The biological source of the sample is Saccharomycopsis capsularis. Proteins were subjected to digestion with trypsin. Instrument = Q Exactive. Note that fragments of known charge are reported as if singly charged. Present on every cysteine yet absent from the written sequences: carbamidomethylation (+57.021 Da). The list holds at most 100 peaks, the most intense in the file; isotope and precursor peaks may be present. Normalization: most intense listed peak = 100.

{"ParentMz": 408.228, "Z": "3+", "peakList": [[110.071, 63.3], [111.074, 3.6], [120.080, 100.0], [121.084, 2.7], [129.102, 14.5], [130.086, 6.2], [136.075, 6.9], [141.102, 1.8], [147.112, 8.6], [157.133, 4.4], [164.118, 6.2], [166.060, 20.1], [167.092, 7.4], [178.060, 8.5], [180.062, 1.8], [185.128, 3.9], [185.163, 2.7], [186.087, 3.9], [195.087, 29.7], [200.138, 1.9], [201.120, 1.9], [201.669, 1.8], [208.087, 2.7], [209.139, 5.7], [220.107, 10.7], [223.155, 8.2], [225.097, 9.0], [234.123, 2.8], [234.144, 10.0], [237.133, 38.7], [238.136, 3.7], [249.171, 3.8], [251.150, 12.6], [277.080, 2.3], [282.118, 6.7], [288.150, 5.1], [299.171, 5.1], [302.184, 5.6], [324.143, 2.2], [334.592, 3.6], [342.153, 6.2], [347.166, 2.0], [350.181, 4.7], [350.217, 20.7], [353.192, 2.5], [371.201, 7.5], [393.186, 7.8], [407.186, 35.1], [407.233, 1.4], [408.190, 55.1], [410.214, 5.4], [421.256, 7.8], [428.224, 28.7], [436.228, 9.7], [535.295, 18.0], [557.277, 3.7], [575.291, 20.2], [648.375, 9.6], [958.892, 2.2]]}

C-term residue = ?
Lysine (K).

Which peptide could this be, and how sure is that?
- VHLANLFGHSK - 0.99

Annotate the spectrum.
| m/z | ion |
|---|---|
| 120.080 | Imm-F |
| 110.071 | Imm-H |
| 237.133 | b2 |
| 195.087 | GH internal |
| 428.224 | y4 |
| 350.217 | b3 |
| 575.291 | y5 |
| 535.295 | b5 |
| 129.102 | y1-H2O |
| 251.150 | HL internal |
| 234.144 | y2 |
| 436.228 | HLAN internal |
| 648.375 | b6 |
| 225.097 | HS internal |
| 147.112 | y1 |
| 223.155 | HL-CO internal |
| 421.256 | b4 |
| 371.201 | y3 |
| 167.092 | GH-CO internal |
| 282.118 | GHS internal |
| 130.086 | y1-NH3 |
| 342.153 | FGH internal |
| 209.139 | a2 |
| 410.214 | y4-H2O |
| 299.171 | LAN internal |
| 288.150 | y5++ |
| 157.133 | LA-CO internal |
| 185.128 | LA internal |
| 186.087 | AN internal |
| 557.277 | y5-H2O |
| 238.136 | b2 iso1 |
| 111.074 | Imm-H iso1 |
| 121.084 | Imm-F iso1 |
| 353.192 | y3-H2O |

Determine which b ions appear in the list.
b2, b3, b4, b5 and b6.